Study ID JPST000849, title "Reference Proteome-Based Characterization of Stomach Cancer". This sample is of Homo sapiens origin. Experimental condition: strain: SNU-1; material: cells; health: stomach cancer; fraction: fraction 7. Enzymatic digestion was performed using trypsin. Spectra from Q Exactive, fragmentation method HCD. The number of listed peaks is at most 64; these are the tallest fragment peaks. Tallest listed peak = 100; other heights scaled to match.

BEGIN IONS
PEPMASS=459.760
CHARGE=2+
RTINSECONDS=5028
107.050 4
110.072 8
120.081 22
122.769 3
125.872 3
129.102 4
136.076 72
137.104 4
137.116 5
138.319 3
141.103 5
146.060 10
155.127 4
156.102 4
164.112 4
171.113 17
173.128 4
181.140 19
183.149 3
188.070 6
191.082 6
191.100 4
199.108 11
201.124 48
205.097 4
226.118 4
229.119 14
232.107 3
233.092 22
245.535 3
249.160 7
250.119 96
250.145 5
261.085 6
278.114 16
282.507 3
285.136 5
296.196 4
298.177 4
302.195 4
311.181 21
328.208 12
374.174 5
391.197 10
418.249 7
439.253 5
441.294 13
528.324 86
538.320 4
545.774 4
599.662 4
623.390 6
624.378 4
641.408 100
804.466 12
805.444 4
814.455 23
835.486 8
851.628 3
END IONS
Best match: NYLSIFR(+6) (confidence 99%)
Calculated mass: 917.5066 Da
Bonds covered: 6 of 6
Protein match: Calpain-1 catalytic subunit (CAPN1, P07384)
Protein's organism: Homo sapiens
Measured neutral mass: 917.505 Da
Order taken from the database: none
Peak identities:
120.081 → immonium F
136.076 → immonium Y
164.112 → y1-NH3
173.128 → internal-LS-CO
181.140 → y1
201.124 → internal-LS
250.119 → a2
261.085 → b2-NH3
278.114 → b2
311.181 → y2-NH3
328.208 → y2
374.174 → b3-NH3
391.197 → b3
441.294 → y3
528.324 → y4
624.378 → y5-NH3
641.408 → y5
804.466 → y6